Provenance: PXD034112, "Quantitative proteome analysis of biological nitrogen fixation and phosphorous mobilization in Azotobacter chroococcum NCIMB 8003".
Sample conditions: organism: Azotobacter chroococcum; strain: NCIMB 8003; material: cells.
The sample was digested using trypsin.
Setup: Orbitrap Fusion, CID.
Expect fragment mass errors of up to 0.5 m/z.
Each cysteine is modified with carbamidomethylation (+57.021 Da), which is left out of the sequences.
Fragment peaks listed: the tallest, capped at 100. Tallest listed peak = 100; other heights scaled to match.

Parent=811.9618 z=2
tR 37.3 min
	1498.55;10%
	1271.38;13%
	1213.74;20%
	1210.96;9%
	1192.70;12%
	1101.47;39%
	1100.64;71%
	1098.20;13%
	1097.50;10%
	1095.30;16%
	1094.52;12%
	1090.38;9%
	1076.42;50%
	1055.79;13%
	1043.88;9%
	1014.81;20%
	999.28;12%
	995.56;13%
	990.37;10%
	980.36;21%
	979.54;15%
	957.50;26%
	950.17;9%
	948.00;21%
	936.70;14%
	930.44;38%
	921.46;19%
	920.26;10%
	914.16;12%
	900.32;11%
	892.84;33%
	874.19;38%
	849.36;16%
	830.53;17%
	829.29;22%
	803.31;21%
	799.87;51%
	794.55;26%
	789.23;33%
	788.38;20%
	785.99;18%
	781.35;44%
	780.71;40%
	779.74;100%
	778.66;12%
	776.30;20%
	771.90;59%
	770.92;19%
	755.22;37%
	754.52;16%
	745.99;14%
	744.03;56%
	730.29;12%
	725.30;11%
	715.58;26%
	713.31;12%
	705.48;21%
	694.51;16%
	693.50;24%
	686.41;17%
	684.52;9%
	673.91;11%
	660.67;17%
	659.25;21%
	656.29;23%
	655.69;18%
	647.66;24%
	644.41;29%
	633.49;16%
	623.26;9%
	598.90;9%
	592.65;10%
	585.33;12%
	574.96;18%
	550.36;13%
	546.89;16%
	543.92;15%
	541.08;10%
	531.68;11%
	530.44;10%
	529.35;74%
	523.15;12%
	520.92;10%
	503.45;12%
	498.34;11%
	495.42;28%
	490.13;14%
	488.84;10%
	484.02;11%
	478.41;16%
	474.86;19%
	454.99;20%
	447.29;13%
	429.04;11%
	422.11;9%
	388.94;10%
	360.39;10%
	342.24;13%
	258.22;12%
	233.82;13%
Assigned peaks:
529.35,y5
1100.64,y11
1101.47,y11 M+1
930.44,y9
644.41,y6
794.55,b9
693.50,b8
1213.74,y12
686.41,y14²⁺
979.54,b11
1094.52,b12
523.15,b6
530.44,y5 M+1
Putative peptide: HGGSAIGLTGKDAGLIR, very high
Share of listed intensity explained: 19% | Cleavages seen: 7 of 16 | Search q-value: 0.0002 | Neutral mass: 1621.909 Da | Order not fixed by the main ion series: H1-G3, S4-A5, G7-L8, G10-K11, A13-R17